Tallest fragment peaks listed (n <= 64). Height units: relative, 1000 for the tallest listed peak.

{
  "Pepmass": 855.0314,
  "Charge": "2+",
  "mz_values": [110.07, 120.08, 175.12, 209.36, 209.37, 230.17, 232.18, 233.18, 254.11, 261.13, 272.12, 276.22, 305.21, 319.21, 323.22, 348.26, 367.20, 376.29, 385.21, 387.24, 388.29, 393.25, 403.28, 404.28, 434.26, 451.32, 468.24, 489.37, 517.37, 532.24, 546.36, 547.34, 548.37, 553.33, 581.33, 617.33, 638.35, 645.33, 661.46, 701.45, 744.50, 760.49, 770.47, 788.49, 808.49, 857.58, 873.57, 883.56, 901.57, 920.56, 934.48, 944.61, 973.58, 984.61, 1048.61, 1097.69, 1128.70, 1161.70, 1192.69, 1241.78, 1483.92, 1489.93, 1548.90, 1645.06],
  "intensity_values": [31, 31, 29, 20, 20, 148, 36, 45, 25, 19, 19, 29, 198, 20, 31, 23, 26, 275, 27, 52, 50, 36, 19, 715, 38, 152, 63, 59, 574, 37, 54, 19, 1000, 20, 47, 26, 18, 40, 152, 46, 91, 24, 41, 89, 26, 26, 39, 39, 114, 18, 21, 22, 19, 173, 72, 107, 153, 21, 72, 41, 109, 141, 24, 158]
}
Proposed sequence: [TMTpro]-VLPSSLM[Oxidation]LPK[TMTpro] [confident]
Modifications: a TMTpro tag on the N-terminus, oxidation on M7 and a TMTpro tag on K10
Formula: C66[13C]14H139N13[15N]4O20S
Calculated monoisotopic mass: 1708.0454 Da
Mass error: +1.7 ppm
Cleavages seen: 8 of 9
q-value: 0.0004
Protein's organism: Homo sapiens
Labelled peaks: 548.37: y2, 404.28: b1, 517.37: b2, 376.29: a1, 305.21: cleaved tag, 984.61: b7-64, 1128.70: y8-64, 661.46: y3, 451.32: y1, 901.57: b6, 1097.69: b8-64, 744.50: y4-64, 788.49: b5, 1192.69: y8, 1048.61: b7, 489.37: a2, 701.45: b4, 770.47: b5-18, 1241.78: y9-64, 645.33: int. PSSLM[Oxidation]L, 883.56: b6-18, 873.57: a6, 532.24: int. PSSLM[Oxidation], 385.21: int. LPSS, 808.49: y4, 857.58: y5-64, 254.11: int. PSS-18, 760.49: a5, 944.61: y6-64, 1161.70: b8, 272.12: int. PSS, 261.13: int. LM[Oxidation]

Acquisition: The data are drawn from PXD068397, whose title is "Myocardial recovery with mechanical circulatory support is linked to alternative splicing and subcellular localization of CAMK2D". The sample was prepared from Homo sapiens. Digestion of the proteins employed trypsin. Mass spectrometer: Q Exactive HF-X. The software merged each recognised isotope cluster into one peak at charge 1.